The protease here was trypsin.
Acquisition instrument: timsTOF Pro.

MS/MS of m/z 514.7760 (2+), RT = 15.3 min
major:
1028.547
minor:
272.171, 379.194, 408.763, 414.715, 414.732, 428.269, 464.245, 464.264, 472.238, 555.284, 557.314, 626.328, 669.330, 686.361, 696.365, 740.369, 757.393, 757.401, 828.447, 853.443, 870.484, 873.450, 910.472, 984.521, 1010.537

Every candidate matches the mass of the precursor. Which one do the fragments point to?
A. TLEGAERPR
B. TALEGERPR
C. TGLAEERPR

TGLAEERPR, choice C.

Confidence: confident, 99%
Peak assignments: y2 at 272.17; y3 at 428.27; y4 at 557.31; y5 at 686.36; y7 at 870.48; y8^2+ at 464.25; b5 at 472.24; b7 at 757.39; b7^2+ at 379.19; y5-NH3 at 669.33; y7-NH3 at 853.44; y8-NH3 at 910.47; b7-NH3 at 740.37; prec at 1028.55